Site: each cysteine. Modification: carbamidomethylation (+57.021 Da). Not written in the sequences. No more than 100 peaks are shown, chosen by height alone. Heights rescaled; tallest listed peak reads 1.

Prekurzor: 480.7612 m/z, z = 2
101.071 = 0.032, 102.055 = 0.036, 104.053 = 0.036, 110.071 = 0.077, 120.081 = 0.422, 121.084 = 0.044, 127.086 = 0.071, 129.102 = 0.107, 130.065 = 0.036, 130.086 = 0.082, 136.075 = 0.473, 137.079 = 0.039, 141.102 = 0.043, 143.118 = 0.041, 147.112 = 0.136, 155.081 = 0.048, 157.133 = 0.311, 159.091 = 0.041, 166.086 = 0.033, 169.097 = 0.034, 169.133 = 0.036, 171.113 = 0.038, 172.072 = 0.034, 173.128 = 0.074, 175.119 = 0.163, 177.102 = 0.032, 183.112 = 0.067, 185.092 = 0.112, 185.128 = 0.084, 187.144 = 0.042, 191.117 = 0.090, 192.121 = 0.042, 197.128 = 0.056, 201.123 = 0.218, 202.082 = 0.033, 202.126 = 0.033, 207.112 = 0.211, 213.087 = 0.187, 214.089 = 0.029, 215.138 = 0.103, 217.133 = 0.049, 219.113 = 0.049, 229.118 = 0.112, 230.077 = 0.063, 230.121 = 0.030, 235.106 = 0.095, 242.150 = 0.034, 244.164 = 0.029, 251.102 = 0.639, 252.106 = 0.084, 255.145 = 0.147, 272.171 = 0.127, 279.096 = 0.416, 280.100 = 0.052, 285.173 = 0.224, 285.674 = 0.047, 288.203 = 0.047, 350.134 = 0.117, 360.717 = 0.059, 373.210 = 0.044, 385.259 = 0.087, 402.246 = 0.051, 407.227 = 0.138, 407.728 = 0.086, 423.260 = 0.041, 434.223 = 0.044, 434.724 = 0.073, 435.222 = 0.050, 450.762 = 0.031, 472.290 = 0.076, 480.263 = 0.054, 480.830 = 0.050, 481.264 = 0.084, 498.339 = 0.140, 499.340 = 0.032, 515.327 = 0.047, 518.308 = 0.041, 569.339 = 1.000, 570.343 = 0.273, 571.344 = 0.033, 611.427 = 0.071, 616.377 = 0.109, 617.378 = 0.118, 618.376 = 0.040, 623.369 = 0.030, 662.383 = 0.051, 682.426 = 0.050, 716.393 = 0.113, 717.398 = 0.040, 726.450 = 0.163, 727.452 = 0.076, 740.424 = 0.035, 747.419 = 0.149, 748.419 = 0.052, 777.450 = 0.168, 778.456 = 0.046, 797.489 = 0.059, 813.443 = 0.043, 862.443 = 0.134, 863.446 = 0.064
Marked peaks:
175.119: y1 +R
272.171: y2 +P
385.259: y3 +L
472.290: y4 +S
569.339: y5 +P
285.173: y5²⁺
682.426: y6 +I
279.096: b2 +DY
255.145: y2-NH3
251.102: a2
136.075: Y immonium
137.079: Y immonium M+1
252.106: a2 M+1
280.100: b2 M+1
285.674: y5²⁺ M+1
570.343: y5 M+1
571.344: y5 M+2
Assignment: DYIPSLPR (99%)
Formula: C44H69N11O13; Monoisotopic mass: 959.5076 Da; Mass error: +0.2 ppm; Bond coverage: 6 of 7
Likely co-fragmented peptide: YADIIIPR (2+, m/z 480.78): b2 235.106, b3 350.134, y4 498.339, y5 611.427, y6 726.450, y7 797.489

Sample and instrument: Source species: Arabidopsis thaliana. Anthers at flower stages 12-15 were collected; proteins were immunoprecipitated via the FLAG or GFP tag and analysed by LC-MS/MS on an LTQ instrument. The protease here was trypsin. The measurements used LTQ as the mass spectrometer and HCD for fragmentation.